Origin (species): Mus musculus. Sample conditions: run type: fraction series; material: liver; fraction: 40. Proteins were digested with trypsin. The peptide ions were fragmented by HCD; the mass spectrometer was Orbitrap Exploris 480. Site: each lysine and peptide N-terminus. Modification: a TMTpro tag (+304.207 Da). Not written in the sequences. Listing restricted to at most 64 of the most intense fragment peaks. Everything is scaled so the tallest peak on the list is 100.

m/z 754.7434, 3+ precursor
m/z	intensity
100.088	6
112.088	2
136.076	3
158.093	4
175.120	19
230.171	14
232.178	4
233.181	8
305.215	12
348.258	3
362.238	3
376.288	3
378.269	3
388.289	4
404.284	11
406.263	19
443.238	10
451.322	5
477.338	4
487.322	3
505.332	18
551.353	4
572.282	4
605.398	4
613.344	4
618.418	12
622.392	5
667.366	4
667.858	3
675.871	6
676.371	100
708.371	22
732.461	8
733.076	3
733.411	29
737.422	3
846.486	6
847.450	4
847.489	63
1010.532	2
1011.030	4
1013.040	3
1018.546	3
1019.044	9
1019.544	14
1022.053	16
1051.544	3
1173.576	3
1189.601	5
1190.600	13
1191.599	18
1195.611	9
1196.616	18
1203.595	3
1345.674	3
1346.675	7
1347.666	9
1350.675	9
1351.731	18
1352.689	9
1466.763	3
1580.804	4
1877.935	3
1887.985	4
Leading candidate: TVINDPSYKENAM(+15.99)R
P(correct): 0.90
Other possibilities: none in contention
Modifications: oxidation on M13
Monoisotopic mass: 2261.1971 Da
Share of listed intensity explained: 57%
Bond coverage: 6 of 13
From protein: UDP-glucuronosyltransferase (Ugt2b1, Q8R084)
Location: 432-445
Measured neutral mass: 2261.208 Da
Order not shown by the fragments: P6-M13
Explained peaks: imm. R-NH3 (112.088), imm. Y (136.076), y1-NH3 (158.093), y1 (175.120), cleaved tag (305.215), a1 (378.269), b1 (406.263), y4-CH4SO (443.238), a2 (477.338), b2-H2O (487.322), b2 (505.332), y5-CH4SO (572.282), b3 (618.418), y9-CH4SO^2+ (676.371), y9^2+ (708.371), b4 (732.461), prec-CH4SO^3+ (733.411), b5 (847.489), y9-CH4SO (1351.731), y10-CH4SO (1466.763), y11-CH4SO (1580.804)